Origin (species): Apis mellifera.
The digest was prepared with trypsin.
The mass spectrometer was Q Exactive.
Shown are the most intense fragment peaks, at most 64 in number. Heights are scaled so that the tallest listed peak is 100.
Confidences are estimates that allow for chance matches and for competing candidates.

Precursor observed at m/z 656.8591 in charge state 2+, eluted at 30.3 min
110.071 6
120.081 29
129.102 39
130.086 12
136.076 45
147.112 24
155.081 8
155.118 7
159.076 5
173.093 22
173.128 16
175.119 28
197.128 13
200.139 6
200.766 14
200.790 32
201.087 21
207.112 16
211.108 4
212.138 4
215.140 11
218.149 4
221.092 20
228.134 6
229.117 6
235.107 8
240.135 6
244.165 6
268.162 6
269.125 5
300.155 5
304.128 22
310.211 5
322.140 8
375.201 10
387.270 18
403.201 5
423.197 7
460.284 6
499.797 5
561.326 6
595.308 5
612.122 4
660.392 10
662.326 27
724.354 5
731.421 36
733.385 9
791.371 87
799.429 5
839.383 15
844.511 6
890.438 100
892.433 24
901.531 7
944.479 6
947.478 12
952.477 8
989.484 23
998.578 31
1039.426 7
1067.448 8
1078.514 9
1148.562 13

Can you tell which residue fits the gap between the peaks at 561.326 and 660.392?
Peak-to-peak difference 99.066; matches valine (V), residue mass 99.068.

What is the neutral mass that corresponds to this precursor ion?
Take the m/z, subtract 1.00728, multiply what remains by 2, and you get 1311.704 Da.

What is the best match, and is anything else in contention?
AENPGIAVTEIAK [99%]

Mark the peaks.
ion	m/z
y1	147.112
y2	218.149
y5	561.326
y6	660.392
y7	731.421
y8	844.511
y9	901.531
y10	998.578
y10²⁺	499.797
b2	201.087
y1-H2O	129.102
y1-NH3	130.086
y2-H2O	200.139
a2	173.093
Probable co-eluting peptide: YGTVVEC[+57.0215]DIVR [z=2] - y1 175.119, b2 221.092, b3 322.140, y3 387.270, y5 662.326, y6 791.371, y7 890.438